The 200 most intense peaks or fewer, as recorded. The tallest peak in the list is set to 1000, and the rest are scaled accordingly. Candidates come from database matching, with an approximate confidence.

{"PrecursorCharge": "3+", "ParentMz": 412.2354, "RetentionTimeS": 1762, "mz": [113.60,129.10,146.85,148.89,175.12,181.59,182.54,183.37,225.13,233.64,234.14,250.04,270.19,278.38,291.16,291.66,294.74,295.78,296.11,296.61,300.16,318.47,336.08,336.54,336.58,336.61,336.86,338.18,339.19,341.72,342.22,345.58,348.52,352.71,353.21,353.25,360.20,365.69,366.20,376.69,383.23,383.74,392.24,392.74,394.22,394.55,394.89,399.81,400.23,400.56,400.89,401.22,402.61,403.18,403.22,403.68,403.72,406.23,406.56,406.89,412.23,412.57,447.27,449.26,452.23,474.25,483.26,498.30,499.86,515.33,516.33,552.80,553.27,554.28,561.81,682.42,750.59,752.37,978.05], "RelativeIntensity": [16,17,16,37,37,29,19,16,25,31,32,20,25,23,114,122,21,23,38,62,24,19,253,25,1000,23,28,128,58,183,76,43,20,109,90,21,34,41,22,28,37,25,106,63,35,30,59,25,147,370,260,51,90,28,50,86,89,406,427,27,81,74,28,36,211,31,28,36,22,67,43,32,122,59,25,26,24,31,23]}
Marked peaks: 175.12 y1+, 338.18 y2+, 452.23 y3+, 553.27 y4+, 483.26 y7++, 270.19 b2+, 498.30 b4+, 682.42 b5+, 341.72 b5++, 392.24 b6++, 449.26 b7++, 360.20 y5-H2O++, 474.25 y7-H2O++, 383.23 b6-H2O++, 406.23 parent-H2O+++, 412.23 parent+++, 339.19 y2+ 13C, 342.22 b5++ 13C, 383.74 b6-H2O++ 13C, 392.74 b6++ 13C, 406.56 parent-H2O+++ 13C, 412.57 parent+++ 13C, 554.28 y4+ 13C
Assignment: IRLDK[Propionyl]TNYR
Conf.: 90%
Also possible: none
Modifications: propionylation on K5
Chemical formula: C54H91N17O16
Calculated monoisotopic mass: 1233.6830 Da
Error: +1.1 ppm
Matched intensity: 36%
Cleavages seen: 6 of 8
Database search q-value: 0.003
Protein: Large ribosomal subunit protein uL18 (rpl18p, A0A060HR24)
Position in protein: 10-18

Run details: Sample details: organism: Acanthamoeba castellanii; extract: acid-extracted histones. Proteolytic enzyme: trypsin. The peptide ions were fragmented by CID; the mass spectrometer was Orbitrap Fusion Lumos.